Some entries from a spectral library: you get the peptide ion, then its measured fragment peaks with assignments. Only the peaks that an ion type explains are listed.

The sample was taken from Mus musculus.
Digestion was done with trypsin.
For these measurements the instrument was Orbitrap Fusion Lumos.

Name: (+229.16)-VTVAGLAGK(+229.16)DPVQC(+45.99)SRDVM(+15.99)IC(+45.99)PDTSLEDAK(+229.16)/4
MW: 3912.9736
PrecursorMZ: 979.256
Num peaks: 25
230.170 100 whole tag
301.244 20 a1
329.239 29 b1
376.276 40 y1
430.286 17 b2
447.313 59 y2
529.355 13 b3
562.340 22 y3
600.391 11 b4
628.411 16 b9^2+
657.413 14 b5
685.924 84 b10^2+
691.383 18 y4
770.496 16 b6
804.465 10 y5
891.498 13 y6
963.251 21 precursor-CH4SO^4+
963.501 82 precursor-CH4SO^4+ 13C
963.751 35 precursor-CH4SO^4+ 13C2
992.545 22 y7
1093.078 9 b17-NH3^2+
1204.624 20 y9
1240.576 23 y20-CH4SO^2+
1272.573 11 y20^2+
1370.839 12 b10
Confidence: 90%

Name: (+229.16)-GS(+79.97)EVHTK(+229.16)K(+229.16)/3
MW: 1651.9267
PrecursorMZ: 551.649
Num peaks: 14
230.170 6 whole tag
287.192 1 b1
356.213 2 b2-H3PO4
376.275 2 y1
417.794 4 y3^2+
485.255 2 b3-H3PO4
486.323 5 y4^2+
518.990 100 precursor-H3PO4^3+
535.857 4 y5^2+
545.645 6 precursor-H2O^3+
600.379 4 y6^2+
634.890 1 y7-H3PO4^2+
682.300 1 b4
834.580 1 y3
Confidence: 99%